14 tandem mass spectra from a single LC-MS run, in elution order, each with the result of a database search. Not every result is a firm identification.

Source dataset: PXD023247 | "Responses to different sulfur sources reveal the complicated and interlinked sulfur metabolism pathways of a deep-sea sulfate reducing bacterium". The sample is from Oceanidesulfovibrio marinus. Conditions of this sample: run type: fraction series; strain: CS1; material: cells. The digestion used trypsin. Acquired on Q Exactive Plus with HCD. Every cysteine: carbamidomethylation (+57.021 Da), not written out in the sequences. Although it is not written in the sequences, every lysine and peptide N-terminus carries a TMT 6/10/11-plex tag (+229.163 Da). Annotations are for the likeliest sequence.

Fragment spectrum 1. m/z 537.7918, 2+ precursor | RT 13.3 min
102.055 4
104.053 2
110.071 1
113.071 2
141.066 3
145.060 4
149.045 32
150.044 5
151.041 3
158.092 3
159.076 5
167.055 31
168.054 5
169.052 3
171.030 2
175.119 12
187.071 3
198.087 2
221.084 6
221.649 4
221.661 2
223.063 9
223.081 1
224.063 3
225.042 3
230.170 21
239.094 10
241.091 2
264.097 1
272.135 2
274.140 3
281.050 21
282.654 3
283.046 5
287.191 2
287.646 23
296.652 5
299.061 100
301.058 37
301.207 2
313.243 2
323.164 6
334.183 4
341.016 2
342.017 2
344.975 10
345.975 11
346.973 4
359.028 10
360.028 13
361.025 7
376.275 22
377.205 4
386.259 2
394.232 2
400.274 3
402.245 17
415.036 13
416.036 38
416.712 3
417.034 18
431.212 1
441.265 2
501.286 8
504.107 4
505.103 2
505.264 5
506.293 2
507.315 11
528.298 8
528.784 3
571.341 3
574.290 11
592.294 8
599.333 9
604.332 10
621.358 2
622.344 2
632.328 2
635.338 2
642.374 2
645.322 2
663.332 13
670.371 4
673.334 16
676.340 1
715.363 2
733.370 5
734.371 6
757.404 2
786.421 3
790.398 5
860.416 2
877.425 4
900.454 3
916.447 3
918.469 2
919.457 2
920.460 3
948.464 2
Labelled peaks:
- 230.170: cleaved tag
- 402.245: y3
- 673.334: b5
- 175.119: y1
- 574.290: y5
- 501.286: b3
- 158.092: y1-NH3
- 900.454: b7
- 786.421: b6
- 528.784: precursor-H2O^2+
- 386.259: b2
- 287.191: b1
- 272.135: y2-NH3
Best match: GVDGDLNR [fairly high]
Modified residues: only the fixed ones; Calculated monoisotopic mass: 1073.5668 Da; Mass error: +2.1 ppm

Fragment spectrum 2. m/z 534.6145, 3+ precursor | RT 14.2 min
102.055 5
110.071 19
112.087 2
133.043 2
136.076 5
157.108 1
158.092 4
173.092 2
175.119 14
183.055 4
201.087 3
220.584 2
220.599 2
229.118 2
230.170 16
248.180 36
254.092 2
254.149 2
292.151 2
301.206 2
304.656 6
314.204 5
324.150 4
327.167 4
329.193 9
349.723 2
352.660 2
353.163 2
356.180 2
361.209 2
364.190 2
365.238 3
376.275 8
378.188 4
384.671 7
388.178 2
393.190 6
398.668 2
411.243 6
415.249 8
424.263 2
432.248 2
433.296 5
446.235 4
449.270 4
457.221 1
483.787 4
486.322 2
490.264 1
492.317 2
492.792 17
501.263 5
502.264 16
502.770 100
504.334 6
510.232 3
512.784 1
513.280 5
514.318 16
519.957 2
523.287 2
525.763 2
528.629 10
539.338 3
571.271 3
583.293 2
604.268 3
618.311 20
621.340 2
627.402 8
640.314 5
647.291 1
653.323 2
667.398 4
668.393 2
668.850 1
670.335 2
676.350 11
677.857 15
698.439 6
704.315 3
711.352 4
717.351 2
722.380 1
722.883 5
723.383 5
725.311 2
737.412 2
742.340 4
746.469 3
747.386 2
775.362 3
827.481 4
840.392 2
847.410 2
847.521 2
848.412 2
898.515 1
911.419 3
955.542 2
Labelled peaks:
- 110.071: Imm-H
- 514.318: b3
- 230.170: cleaved tag
- 175.119: y1
- 415.249: b2
- 627.402: b4
- 698.439: b5
- 513.280: precursor-CH4SO^3+
- 102.055: Imm-E
- 640.314: y6-CH4SO
- 827.481: b6
- 324.150: y5^2+
- 446.235: y4-CH4SO
- 158.092: y1-NH3
- 711.352: y7-CH4SO
- 704.315: y6
- 510.232: y4
- 292.151: y5-CH4SO^2+
- 112.087: Imm-R-NH3
- 388.178: y7^2+
- 840.392: y8-CH4SO
- 955.542: b8
- 486.322: a3
- 356.180: y7-CH4SO^2+
- 352.660: y6^2+
- 583.293: y5-CH4SO
- 157.108: y1-H2O
- 647.291: y5
- 898.515: b7
Best match: GQVLAEAGHSM(+15.99)TR [high]
Modified residues: oxidation on M11; Calculated monoisotopic mass: 1600.8194 Da; Mass error: +1.4 ppm; From protein: DNA-directed RNA polymerase subunit beta (rpoB, A0ABX6NLD5); Position in protein: 994-1006

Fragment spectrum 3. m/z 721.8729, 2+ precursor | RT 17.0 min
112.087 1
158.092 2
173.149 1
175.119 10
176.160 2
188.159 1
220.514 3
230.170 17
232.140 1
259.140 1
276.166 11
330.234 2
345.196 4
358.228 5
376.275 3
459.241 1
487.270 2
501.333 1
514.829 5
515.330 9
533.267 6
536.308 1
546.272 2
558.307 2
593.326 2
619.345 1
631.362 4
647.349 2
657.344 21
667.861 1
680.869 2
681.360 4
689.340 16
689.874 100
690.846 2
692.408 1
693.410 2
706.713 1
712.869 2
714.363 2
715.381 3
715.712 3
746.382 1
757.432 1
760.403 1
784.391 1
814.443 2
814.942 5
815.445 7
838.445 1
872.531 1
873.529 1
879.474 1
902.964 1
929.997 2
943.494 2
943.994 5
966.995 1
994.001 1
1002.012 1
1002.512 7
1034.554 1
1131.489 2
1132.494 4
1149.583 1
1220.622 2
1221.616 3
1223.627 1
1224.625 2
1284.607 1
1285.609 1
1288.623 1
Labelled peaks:
- 689.874: precursor-CH4SO^2+
- 230.170: cleaved tag
- 345.196: b1
- 376.275: y1
- 546.272: b3
- 712.869: precursor-H2O^2+
- 536.308: y2
- 459.241: b2
- 784.391: y4
- 879.474: y5-H2O
- 619.345: y3-CH4SO
- 1034.554: y7-CH4SO
- 760.403: b5
Best match: DNSITM(+15.99)CK [fairly high]
Modified residues: oxidation on M6; Calculated monoisotopic mass: 1441.7311 Da; Mass error: +0.1 ppm

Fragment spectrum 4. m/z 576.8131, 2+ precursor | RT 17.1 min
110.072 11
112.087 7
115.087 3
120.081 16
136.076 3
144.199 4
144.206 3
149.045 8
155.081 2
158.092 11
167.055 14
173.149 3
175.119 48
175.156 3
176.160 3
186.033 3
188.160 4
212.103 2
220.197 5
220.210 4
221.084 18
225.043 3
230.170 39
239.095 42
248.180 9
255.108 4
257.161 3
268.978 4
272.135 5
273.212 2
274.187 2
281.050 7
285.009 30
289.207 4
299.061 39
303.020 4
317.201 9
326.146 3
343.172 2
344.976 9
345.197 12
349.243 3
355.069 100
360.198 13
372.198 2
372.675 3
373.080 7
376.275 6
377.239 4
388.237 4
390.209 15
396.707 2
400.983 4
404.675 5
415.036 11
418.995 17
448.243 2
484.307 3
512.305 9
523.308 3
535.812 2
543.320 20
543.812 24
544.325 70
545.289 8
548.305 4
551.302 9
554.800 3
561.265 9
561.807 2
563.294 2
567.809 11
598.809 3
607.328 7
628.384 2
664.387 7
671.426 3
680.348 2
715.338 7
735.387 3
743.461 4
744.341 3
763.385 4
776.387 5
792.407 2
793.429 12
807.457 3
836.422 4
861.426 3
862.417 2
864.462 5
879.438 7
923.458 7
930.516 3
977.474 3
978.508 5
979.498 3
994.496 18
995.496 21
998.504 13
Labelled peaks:
- 175.119: y1
- 230.170: cleaved tag
- 120.081: Imm-F
- 567.809: precursor-H2O^2+
- 158.092: y1-NH3
- 112.087: Imm-R-NH3
- 607.328: b3
- 879.438: b6
- 776.387: y7
- 978.508: b7
- 377.239: b1
- 861.426: b6-H2O
- 735.387: b4
- 349.243: a1
- 257.161: y2-NH3
- 792.407: b5
- 274.187: y2
- 862.417: b6-NH3
Best match: FTEQGSVR [fairly high]
Modified residues: only the fixed ones; Calculated monoisotopic mass: 1151.6138 Da; Mass error: -1.8 ppm

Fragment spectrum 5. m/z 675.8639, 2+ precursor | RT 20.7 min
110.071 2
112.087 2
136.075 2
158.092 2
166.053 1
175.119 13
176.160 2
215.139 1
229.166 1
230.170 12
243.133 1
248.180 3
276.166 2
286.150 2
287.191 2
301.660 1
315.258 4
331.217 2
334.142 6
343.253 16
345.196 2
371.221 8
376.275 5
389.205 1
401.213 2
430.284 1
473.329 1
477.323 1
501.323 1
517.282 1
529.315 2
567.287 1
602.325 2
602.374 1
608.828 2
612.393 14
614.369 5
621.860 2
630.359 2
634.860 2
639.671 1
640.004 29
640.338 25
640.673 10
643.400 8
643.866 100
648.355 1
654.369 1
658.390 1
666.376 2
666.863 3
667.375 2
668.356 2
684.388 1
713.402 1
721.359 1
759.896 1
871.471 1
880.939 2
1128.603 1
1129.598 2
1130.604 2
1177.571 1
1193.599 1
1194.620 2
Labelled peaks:
- 643.866: precursor-CH4SO^2+
- 175.119: y1
- 230.170: cleaved tag
- 666.863: precursor-H2O^2+
- 286.150: y2-NH3
- 158.092: y1-NH3
- 630.359: b4
- 287.191: b1
- 112.087: Imm-R-NH3
- 517.282: b3
- 721.359: y6
- 871.471: b7-CH4SO
- 713.402: b5-CH4SO
Best match: GTELM(+15.99)ASIQR [fairly high]
Modified residues: oxidation on M5; Calculated monoisotopic mass: 1349.7176 Da; Mass error: -3.2 ppm

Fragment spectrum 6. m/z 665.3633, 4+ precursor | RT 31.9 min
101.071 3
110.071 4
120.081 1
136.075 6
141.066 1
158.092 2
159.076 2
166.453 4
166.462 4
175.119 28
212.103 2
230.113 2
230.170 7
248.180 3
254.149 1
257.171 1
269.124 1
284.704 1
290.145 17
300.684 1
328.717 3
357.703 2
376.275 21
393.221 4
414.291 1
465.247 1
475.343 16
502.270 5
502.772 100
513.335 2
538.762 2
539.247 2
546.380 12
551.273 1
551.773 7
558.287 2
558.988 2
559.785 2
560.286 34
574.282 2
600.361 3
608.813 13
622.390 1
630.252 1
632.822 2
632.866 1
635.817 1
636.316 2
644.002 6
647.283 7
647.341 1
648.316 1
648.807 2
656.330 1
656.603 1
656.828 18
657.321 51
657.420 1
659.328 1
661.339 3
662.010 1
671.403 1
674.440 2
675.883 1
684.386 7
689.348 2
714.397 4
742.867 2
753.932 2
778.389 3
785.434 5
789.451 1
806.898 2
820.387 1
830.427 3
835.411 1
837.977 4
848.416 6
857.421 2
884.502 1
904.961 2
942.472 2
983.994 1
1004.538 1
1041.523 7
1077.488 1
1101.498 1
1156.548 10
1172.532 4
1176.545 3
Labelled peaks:
- 376.275: y1
- 475.343: y2
- 546.380: y3
- 230.170: cleaved tag
- 848.416: b16-H2O^2+
- 136.075: Imm-Y
- 785.434: b6
- 714.397: b5
- 110.071: Imm-H
- 661.339: b12^2+
- 101.071: Imm-Q
- 600.361: b4
- 778.389: b14^2+
- 942.472: b18^2+
- 857.421: b16^2+
- 674.440: y4
- 742.867: b13^2+
- 806.898: b15^2+
- 904.961: b17-H2O^2+
- 983.994: b19-H2O^2+
- 414.291: b2
- 884.502: b7
Best match: IAGENAVGGDAHYAGTLGTQAVK [high]
Modified residues: only the fixed ones; Calculated monoisotopic mass: 2657.4179 Da; Mass error: +2.3 ppm
Likely interfering peptide: DMGGVMQEVM(+15.99)ASHK (3+, m/z 665.34): y2 513.335, y4 671.403, b5 689.348, b6 820.387, b8 1077.488

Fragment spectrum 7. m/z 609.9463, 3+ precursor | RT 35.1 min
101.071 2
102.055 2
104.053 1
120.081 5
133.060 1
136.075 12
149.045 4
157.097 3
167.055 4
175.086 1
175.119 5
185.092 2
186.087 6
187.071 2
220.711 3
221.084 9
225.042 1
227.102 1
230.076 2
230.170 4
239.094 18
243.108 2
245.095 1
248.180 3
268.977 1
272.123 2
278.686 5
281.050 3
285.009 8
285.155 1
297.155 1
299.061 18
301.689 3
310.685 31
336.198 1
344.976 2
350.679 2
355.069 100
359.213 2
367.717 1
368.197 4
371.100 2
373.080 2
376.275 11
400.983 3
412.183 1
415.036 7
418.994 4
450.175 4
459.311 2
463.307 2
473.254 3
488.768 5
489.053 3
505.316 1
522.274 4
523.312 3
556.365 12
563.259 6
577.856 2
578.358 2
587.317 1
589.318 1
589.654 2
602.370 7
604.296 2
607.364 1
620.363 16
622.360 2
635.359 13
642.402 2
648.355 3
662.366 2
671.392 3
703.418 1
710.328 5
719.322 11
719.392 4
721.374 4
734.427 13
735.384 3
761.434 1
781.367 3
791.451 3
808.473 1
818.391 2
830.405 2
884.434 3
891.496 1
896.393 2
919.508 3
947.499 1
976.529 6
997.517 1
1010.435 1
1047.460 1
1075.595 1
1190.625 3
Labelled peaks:
- 719.322: b4
- 563.259: y4
- 120.081: Imm-F
- 710.328: y5
- 175.119: y1
- 230.170: cleaved tag
- 450.175: y3
- 473.254: b2
- 781.367: y6
- 359.213: b1
- 604.296: b3
- 818.391: b5
- 896.393: y7
- 102.055: Imm-E
- 1010.435: y8
- 104.053: Imm-M
- 1047.460: b7
Best match: ENMDVNDAFLCDR [fairly high]
Modified residues: only the fixed ones; Calculated monoisotopic mass: 1826.8130 Da; Mass error: +2.2 ppm; From protein: NADH-quinone oxidoreductase (nuoG, A0ABX6NFY8); Position in protein: 250-262

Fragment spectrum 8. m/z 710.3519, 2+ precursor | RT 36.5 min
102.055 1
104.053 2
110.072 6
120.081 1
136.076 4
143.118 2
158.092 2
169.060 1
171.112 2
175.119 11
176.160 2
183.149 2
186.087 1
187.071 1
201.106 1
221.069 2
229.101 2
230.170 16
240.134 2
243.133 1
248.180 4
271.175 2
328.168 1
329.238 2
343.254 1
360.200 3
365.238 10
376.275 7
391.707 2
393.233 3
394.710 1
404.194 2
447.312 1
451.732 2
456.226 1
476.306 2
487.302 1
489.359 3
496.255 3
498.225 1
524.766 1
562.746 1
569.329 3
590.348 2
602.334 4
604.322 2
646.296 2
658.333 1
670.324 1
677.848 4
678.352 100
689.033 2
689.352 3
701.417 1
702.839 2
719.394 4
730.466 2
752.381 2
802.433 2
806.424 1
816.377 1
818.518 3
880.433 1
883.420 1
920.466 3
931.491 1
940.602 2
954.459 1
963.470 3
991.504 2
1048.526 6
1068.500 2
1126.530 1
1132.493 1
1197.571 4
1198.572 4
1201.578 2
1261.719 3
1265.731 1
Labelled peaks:
- 678.352: precursor-CH4SO^2+
- 230.170: cleaved tag
- 175.119: y1
- 365.238: a1
- 136.076: Imm-Y
- 393.233: b1
- 963.470: y8-CH4SO
- 604.322: y5
- 104.053: Imm-M
- 1068.500: b7-CH4SO
- 752.381: b4-CH4SO
- 158.092: y1-NH3
- 271.175: y2-NH3
- 816.377: b4
- 880.433: y7
- 883.420: b5-CH4SO
- 102.055: Imm-E
- 1132.493: b7
- 120.081: Imm-F
- 954.459: b6-CH4SO
Best match: YM(+15.99)FEMANIR [fairly high]
Modified residues: oxidation on M2; Calculated monoisotopic mass: 1418.6889 Da; Mass error: +0.2 ppm; From protein: Disulfide reductase (DQK91_21720, A0A6P1ZBR9); Position in protein: 89-97

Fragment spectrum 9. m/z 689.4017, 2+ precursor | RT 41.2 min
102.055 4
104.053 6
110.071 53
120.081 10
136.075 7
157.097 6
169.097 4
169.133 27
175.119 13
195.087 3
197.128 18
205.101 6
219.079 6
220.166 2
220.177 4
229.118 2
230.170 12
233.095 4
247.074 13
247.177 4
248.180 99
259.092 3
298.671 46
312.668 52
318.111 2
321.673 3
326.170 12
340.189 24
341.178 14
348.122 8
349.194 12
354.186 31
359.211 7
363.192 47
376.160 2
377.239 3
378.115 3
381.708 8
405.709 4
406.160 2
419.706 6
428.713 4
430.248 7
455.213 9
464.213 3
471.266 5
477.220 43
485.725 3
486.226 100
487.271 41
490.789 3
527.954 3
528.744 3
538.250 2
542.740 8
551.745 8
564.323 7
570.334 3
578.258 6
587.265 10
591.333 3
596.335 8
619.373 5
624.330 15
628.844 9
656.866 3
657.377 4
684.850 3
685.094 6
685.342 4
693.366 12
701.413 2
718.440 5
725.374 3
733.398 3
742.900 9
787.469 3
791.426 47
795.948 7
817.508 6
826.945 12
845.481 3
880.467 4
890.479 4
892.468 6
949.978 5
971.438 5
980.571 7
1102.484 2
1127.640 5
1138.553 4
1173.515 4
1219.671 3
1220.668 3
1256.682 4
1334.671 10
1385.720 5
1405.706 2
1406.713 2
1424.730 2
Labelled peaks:
- 175.119: y1
- 230.170: cleaved tag
- 120.081: Imm-F
- 890.479: b6
- 102.055: Imm-E
- 591.333: b3
- 377.239: b1
- 787.469: y7
Best match: FVDEAVITVR [fairly high]
Modified residues: only the fixed ones; Calculated monoisotopic mass: 1376.7867 Da; Mass error: +1.6 ppm; From protein: GTPase Obg (obg, A0A6P1ZH00); Position in protein: 3-12

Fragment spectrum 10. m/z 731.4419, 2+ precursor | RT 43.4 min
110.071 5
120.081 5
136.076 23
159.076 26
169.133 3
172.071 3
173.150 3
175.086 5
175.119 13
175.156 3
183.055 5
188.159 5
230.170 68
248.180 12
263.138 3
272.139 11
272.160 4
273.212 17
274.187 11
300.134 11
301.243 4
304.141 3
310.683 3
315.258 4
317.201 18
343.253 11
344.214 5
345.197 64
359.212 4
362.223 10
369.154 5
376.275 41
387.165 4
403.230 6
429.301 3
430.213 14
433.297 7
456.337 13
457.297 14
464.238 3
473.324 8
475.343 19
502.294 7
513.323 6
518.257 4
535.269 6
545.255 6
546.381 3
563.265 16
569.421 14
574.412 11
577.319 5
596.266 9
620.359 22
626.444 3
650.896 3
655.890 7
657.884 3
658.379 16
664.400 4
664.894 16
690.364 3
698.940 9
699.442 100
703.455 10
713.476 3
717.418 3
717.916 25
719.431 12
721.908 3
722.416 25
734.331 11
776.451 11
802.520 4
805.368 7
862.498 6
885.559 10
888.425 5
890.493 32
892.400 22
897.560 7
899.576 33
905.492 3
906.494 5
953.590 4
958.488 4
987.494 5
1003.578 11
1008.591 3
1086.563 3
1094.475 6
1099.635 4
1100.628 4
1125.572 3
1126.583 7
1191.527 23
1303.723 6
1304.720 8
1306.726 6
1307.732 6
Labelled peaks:
- 699.442: precursor-CH4SO^2+
- 230.170: cleaved tag
- 376.275: y1
- 317.201: b1
- 885.559: y6
- 433.297: y2
- 513.323: b3-CH4SO
- 577.319: b3
- 464.238: b2
- 546.381: y3
Best match: SM(+15.99)LPELLGK [fairly high]
Modified residues: oxidation on M2; Calculated monoisotopic mass: 1460.8678 Da; Mass error: +1.0 ppm

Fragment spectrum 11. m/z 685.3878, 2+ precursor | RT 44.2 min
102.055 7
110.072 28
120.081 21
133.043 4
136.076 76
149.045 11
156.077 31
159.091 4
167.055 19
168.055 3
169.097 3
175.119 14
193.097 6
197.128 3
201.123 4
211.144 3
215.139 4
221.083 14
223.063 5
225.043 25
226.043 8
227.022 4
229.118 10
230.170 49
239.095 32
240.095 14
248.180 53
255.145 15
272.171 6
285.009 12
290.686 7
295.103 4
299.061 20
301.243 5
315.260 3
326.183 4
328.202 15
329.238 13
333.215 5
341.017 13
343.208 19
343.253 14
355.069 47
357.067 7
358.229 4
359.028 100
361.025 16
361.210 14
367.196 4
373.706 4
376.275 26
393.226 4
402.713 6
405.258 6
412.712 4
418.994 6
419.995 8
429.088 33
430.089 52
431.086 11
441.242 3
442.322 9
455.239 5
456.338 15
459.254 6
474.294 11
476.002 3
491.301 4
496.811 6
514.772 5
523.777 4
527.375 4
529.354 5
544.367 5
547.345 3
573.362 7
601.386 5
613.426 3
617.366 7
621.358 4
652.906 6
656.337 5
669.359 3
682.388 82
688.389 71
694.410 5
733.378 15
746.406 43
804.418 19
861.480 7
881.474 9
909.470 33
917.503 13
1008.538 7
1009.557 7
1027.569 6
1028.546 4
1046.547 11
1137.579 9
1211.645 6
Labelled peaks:
- 682.388: y6
- 688.389: b4
- 230.170: cleaved tag
- 343.208: y3
- 255.145: y2-NH3
- 361.210: b1
- 175.119: y1
- 474.294: b2
- 102.055: Imm-E
- 573.362: b3
- 1009.557: y9
- 272.171: y2
- 1027.569: b7
- 333.215: a1
- 326.183: y3-NH3
Best match: MLVDPLEAPR [high]
Modified residues: only the fixed ones; Calculated monoisotopic mass: 1368.7638 Da; Mass error: -2.0 ppm

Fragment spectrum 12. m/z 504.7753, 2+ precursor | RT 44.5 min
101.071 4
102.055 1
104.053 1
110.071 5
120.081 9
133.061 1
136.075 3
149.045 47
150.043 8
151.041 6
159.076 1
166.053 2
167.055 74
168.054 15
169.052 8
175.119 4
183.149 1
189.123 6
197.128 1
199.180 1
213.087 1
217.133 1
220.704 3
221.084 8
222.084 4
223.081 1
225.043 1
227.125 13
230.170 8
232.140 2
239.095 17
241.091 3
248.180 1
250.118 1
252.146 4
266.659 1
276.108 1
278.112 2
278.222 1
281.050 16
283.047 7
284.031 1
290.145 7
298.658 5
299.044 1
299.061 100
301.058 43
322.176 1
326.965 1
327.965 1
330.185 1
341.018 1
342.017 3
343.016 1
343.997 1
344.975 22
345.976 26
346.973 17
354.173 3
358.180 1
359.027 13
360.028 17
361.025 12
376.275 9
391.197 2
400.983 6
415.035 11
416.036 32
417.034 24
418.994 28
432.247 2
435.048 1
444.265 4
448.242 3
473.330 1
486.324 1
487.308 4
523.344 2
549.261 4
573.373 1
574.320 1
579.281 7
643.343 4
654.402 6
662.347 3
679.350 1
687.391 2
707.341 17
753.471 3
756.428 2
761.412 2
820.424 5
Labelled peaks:
- 707.341: b4
- 230.170: cleaved tag
- 579.281: b3
- 189.123: y2
- 820.424: b5
- 643.343: b4-CH4SO
- 101.071: Imm-Q
- 756.428: b5-CH4SO
- 432.247: b2
- 679.350: a4
- 104.053: Imm-M
Best match: MAM(+15.99)QLLG [low] or M(+15.99)AMQLLG [low]
The doubt is over which residue is modified.
Likely interfering peptide: DVPIVVLSTEGR (3+, m/z 505.30): y1 175.119, y2 232.140, b2 444.265, y5 549.261, b4 654.402, y6 662.347, b5 753.471, y7 761.412

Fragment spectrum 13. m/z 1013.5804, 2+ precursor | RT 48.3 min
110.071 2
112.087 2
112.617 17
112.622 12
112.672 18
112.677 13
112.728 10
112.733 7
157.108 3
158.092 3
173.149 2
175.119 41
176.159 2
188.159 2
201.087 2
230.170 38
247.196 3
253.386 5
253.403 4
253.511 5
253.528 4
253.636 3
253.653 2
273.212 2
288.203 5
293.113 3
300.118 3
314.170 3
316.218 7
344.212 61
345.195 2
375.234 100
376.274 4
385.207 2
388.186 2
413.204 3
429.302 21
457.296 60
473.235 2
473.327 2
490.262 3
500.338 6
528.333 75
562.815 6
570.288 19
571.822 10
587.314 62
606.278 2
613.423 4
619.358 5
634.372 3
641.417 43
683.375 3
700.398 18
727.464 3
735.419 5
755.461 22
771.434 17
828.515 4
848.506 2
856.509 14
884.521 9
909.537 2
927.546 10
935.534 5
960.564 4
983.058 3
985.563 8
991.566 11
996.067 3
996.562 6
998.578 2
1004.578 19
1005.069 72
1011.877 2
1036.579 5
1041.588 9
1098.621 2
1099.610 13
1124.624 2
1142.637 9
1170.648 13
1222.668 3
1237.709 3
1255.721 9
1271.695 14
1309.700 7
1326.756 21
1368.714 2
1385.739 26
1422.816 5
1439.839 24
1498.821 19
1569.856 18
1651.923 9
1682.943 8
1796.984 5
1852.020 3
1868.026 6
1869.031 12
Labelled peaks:
- 375.234: y3
- 528.333: b3
- 1005.069: precursor-NH3^2+
- 587.314: y5
- 344.212: b1
- 457.296: b2
- 641.417: b4
- 175.119: y1
- 230.170: cleaved tag
- 1385.739: y13
- 1439.839: b12
- 755.461: b5
- 1326.756: b11
- 429.302: a2
- 1498.821: y14
- 1004.578: precursor-H2O^2+
- 570.288: y5-NH3
- 1569.856: y15
- 700.398: y6
- 771.434: y7
- 856.509: b6
- 1271.695: y12
- 1099.610: y10
- 1170.648: y11
- 927.546: b7
- 1041.588: b8
- 1142.637: b9
- 1255.721: b10
- 1651.923: b14
- 884.521: y8
- 985.563: y9
- 1682.943: y16
- 316.218: a1
- 500.338: a3
- 288.203: y2
- 1422.816: b12-NH3
- 613.423: a4
- 828.515: a6
- 413.204: internal-LPDS
- 727.464: a5
- 683.375: y6-NH3
- 490.262: y4
- 157.108: y1-H2O
- 300.118: internal-PDS
- 158.092: y1-NH3
- 1237.709: b10-H2O
- 1852.020: b16
- 1368.714: y13-NH3
- 1124.624: b9-H2O
- 473.235: y4-NH3
- 909.537: b7-H2O
- 112.087: Imm-R-NH3
Best match: NLALNTANTLALPDSLR [high]
Modified residues: only the fixed ones; Calculated monoisotopic mass: 2025.1421 Da; Mass error: +2.0 ppm

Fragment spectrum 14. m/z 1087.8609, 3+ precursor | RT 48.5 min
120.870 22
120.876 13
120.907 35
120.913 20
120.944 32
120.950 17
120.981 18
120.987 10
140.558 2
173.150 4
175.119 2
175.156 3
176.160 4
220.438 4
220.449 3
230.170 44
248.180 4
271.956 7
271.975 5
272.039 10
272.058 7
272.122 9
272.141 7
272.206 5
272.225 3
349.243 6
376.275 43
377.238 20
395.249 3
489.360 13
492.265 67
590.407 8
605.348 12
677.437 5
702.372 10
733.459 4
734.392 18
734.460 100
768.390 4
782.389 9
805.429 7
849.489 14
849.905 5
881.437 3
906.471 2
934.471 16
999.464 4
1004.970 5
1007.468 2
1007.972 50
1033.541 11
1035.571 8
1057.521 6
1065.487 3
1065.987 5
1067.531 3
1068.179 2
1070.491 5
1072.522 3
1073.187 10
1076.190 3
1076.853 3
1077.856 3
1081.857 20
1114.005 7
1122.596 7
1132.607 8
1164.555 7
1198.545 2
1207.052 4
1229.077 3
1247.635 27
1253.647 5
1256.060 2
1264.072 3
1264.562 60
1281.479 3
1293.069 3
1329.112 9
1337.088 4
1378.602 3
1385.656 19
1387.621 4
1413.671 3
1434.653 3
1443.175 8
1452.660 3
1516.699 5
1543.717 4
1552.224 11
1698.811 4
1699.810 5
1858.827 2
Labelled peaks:
- 734.460: y5
- 492.265: b2
- 1264.562: b19^2+
- 1007.972: y15^2+
- 230.170: cleaved tag
- 376.275: y1
- 1247.635: b9
- 1081.857: precursor-H2O^3+
- 377.238: b1
- 1385.656: y22^2+
- 734.392: b4
- 934.471: b6
- 849.489: y6
- 489.360: y2
- 605.348: b3
- 1033.541: b7
- 702.372: b10^2+
- 1329.112: y21^2+
- 782.389: b11^2+
- 1132.607: b8
- 590.407: y3
- 1035.571: y7
- 1443.175: y23^2+
- 1122.596: y8
- 1114.005: b17^2+
- 805.429: b5
- 1164.555: y18^2+
- 349.243: a1
- 1004.970: b15^2+
- 1070.491: b16^2+
- 677.437: y4
- 1699.810: y13 isotope
- 1065.987: y16^2+ isotope
- 849.905: y13^2+
- 1253.647: y9
- 1698.811: y13
- 1207.052: b18^2+
- 999.464: y15-NH3^2+
- 881.437: b13^2+
- 1229.077: y19^2+
- 1065.487: y16^2+
- 1434.653: b23-H2O^2+
- 1293.069: b20^2+
- 1378.602: b22-NH3^2+
- 1413.671: y10
- 906.471: a6
- 1858.827: y14
Best match: FDIEAEVVDRCPTSCMSWDGSTLK [high]
Modified residues: only the fixed ones; Calculated monoisotopic mass: 3260.5558 Da; Mass error: +1.6 ppm; From protein: Dissimilatory-type sulfite reductase subunit alpha (dsrA, A0A6P1ZMT0); Position in protein: 274-297